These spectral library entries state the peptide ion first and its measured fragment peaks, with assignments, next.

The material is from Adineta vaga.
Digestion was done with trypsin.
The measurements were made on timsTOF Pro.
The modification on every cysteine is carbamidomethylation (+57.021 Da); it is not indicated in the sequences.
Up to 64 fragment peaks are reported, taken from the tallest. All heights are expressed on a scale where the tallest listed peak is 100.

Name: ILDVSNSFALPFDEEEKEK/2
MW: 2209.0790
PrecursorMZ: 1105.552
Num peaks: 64
337.1347 16
342.2015 28 b3
349.1533 23
360.1556 13 internal-PFD
373.2285 14
387.1650 17
413.2034 18
415.2188 21 internal-LDVS
441.2718 13 b4
455.2894 18
482.3044 13
484.2442 28
489.2157 15
528.3008 17 b5
533.2838 14 y4
549.2815 17
558.2667 13
566.2933 18
602.2919 20
603.2604 18
603.3172 16
621.3315 14
654.3464 15
667.8236 24 y11²⁺
712.3499 13 b7-NH3
722.8631 14
729.3798 34 b7
746.3472 13
791.3757 41 y6
834.4019 18
857.7121 15
858.4368 15 b8-H2O
876.4434 15 b8
885.4094 15 y15²⁺
885.9100 19 y15²⁺ iso1
923.4739 16
924.4387 13
931.3902 14
934.9250 19
947.4834 17 b9
959.9779 13
961.4781 13
970.4401 14
982.9929 17
983.9485 21 y17-NH3²⁺
992.9521 30
1005.4223 22
1033.4987 21
1044.5398 22
1049.4951 15
1060.5659 15 b10
1072.4875 14
1084.9865 14
1096.5381 16 precursor-H2O²⁺
1097.5199 35
1098.0679 15
1107.2213 26
1107.5100 24
1150.5297 100 y9
1152.5168 26
1244.9578 17
1263.5785 14
1264.6116 26
1335.6477 20
Assignment confidence: 0.99

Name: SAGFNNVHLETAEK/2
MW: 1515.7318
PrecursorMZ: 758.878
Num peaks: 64
317.1435 8
335.1726 16
347.1935 14 y3
359.1932 11
412.2221 10
430.2300 12 y4-H2O
448.2406 23 y4
472.2747 10
489.2410 15
525.3046 11
529.2084 8
543.3179 9
552.2771 11
559.2719 13 y5-H2O
574.2290 16 b6-NH3
577.2844 34 y5
577.7942 26 y10²⁺
588.3109 9
591.2511 16 b6
630.3517 7
645.3017 12
646.2981 13
651.3311 20 y11²⁺
656.8090 9
662.3281 8 a7
671.3245 17 y12-NH3²⁺
671.8358 9
672.3196 8
673.2980 23 b7-NH3
679.8364 79 y12²⁺
681.3240 8
685.8216 7 b13²⁺
690.3184 30 b7
690.3704 41 y6
703.3398 16
707.3439 15
715.3527 8 y13²⁺
715.8571 10 y13²⁺ iso1
720.8427 9
732.3510 9
741.3562 17
749.8540 8
750.3634 92 precursor-NH3²⁺
799.3863 13 a8
800.3781 9
809.4150 7 y7-H2O
817.3806 37
827.3818 28 b8
827.4258 100 y7
872.5228 8
888.4117 26
911.4391 8
926.4941 21 y8
940.4630 20 b9
975.4470 56
1040.5344 21 y9
1046.4835 40
1069.5040 15 b10
1117.5190 16
1154.5778 36 y10
1242.5962 9
1291.5890 17
1359.6780 7
1370.6353 10 b13
Assignment confidence: 0.99

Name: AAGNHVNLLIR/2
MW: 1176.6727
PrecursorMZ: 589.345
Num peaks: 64
251.1507 7
289.1873 8
311.1336 5
363.2150 8
364.2351 6
381.2223 16
391.2108 7
399.2375 4
401.2884 5 y3
409.2193 30
417.2457 13
423.2130 6 a5
424.2008 5
432.7776 7 y7²⁺
442.2334 5
451.2053 8 b5
455.2636 61
472.7708 5
478.2800 4
484.2787 4
493.2784 8 b10-H2O²⁺
494.3054 12
504.2879 10
505.2530 4
509.7962 6 y9-NH3²⁺
510.2959 8 y9-NH3²⁺ iso1
511.8051 16
513.2694 5
518.3062 6 y9²⁺
522.3047 43
532.2871 4
546.2856 27
550.2719 5 b6
553.8274 9 y10²⁺
555.3162 7
562.3282 5
580.8338 20 precursor-NH3²⁺
581.8339 22
607.3937 7
612.2837 4
621.3364 16
628.4135 28 y5
635.3878 28
642.3463 5
659.3719 67
692.3745 17
698.3730 7
727.4820 36 y6
746.4180 5
763.4117 12
764.4300 39
772.4565 100
781.4212 4
781.4551 9
836.4393 8
846.3967 6
864.5391 11 y7
892.4910 27
909.5136 56
935.5326 5
945.5156 4
963.5236 26
1022.6014 8
1034.5647 10
Assignment confidence: 0.99